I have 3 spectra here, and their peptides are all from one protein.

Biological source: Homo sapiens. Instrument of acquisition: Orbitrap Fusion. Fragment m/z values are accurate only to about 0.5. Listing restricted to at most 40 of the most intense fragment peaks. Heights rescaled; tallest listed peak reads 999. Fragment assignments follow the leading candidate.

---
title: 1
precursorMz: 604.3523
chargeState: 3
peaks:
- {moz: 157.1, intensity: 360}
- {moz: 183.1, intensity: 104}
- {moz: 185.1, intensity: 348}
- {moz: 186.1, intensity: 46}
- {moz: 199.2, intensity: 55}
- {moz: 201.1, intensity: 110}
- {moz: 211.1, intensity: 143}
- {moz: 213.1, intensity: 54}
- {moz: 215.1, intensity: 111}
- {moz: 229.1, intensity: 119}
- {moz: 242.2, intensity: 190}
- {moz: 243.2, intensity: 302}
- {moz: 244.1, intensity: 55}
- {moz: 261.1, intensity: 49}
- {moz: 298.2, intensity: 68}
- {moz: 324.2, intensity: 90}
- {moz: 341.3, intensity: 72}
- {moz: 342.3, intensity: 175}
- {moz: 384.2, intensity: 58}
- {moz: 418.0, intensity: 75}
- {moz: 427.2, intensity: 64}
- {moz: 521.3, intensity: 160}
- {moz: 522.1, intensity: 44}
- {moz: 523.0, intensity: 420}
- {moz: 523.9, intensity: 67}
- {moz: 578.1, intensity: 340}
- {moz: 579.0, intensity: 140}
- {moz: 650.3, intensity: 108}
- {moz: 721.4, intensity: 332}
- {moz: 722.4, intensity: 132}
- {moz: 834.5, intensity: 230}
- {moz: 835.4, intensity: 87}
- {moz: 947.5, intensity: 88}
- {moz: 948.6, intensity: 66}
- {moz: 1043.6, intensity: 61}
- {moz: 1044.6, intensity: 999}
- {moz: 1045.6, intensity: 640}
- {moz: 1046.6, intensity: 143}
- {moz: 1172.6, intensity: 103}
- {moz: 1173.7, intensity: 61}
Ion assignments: {"1044.6": "y9", "1045.6": "y9+i", "523.0": "y9²⁺", "157.1": "a2", "185.1": "y1 or b2", "578.1": "y10-H2O²⁺", "721.4": "y6", "834.5": "y7", "521.3": "y4", "722.4": "y6+i", "650.3": "y5", "1172.6": "y10", "947.5": "y8", "835.4": "y7+i", "418.0": "y7²⁺", "298.2": "b3", "948.6": "y8+i", "427.2": "b4", "1173.7": "y10+i", "384.2": "y3", "261.1": "y4²⁺", "522.1": "y4+i"}
Rank 1: ALIEVLQPLIAEHQAR(+10.01)
Chance of being right: 99%
Could also be: nothing close

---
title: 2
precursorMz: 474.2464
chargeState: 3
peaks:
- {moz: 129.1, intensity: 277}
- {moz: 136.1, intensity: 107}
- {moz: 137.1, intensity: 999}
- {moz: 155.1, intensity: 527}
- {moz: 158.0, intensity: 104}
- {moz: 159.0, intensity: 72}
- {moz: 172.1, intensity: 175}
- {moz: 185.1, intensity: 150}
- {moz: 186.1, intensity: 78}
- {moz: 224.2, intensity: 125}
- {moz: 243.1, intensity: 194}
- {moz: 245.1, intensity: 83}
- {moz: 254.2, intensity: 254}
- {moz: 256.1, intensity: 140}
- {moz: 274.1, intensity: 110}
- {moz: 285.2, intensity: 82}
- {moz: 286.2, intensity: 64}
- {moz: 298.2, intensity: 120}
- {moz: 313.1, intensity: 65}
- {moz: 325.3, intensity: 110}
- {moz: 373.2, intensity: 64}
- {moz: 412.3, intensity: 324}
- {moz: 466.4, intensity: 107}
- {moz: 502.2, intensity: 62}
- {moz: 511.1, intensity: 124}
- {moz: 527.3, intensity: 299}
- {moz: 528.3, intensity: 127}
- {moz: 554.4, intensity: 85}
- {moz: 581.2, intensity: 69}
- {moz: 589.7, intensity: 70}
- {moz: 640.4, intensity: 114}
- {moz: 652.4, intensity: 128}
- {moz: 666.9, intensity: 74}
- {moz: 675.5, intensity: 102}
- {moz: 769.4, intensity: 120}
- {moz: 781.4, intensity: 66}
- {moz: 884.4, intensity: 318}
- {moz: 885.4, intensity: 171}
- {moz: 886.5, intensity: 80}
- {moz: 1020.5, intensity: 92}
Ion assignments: {"137.1": "y1-H2O", "155.1": "y1", "412.3": "y4", "884.4": "y8", "527.3": "y5", "129.1": "b2", "254.2": "y2", "243.1": "b3", "885.4": "y8+i", "652.4": "b7", "528.3": "y5+i", "511.1": "y9²⁺", "769.4": "y7", "640.4": "y6", "325.3": "y3", "675.5": "y13²⁺", "1020.5": "y9", "554.4": "y10²⁺", "589.7": "y11²⁺", "781.4": "b8", "373.2": "a5"}
Rank 1: AGNASK(+8.01)DEIDSAVK(+8.01)
Chance of being right: 99%
Could also be: nothing close

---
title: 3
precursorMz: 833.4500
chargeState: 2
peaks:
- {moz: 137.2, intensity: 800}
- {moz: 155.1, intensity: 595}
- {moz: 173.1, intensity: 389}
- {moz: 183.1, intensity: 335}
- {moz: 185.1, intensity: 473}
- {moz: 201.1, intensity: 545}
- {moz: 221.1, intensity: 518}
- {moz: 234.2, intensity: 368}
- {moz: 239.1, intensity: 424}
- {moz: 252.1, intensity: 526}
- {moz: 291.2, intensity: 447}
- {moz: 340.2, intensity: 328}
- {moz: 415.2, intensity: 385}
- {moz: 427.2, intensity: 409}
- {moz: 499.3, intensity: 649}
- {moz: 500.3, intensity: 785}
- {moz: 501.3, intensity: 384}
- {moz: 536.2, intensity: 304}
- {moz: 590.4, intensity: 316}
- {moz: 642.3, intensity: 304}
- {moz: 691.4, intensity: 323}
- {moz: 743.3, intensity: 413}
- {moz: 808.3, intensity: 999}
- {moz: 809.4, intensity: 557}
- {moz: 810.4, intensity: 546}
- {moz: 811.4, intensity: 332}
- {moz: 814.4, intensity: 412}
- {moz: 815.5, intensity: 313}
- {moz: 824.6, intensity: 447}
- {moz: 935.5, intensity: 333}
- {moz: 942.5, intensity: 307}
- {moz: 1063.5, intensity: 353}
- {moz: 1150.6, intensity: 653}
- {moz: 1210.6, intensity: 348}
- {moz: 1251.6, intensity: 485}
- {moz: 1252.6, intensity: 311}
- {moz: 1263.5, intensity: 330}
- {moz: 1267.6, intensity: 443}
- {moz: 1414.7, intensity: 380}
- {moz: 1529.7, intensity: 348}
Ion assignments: {"1150.6": "y11", "499.3": "b4-NH3", "155.1": "y1", "252.1": "b2", "1251.6": "y12", "291.2": "y2", "824.6": "prec-H2O²⁺", "415.2": "b3", "1414.7": "y13", "234.2": "b2-H2O", "1063.5": "y10", "1529.7": "y14", "935.5": "y8", "691.4": "y6", "590.4": "y5", "1252.6": "y12+i", "642.3": "b6-H2O"}
Rank 1: K(+8.01)DYTSGAMLTGELK(+8.01)K(+8.01)
Chance of being right: 99%
Could also be: nothing close

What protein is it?
Tryptophan--tRNA ligase, cytoplasmic (WARS1, P23381).

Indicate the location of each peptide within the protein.
AGNASKDEIDSAVK (28-41), KDYTSGAMLTGELKK (418-432), ALIEVLQPLIAEHQAR (433-448).

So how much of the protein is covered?
45/471 residues (10%).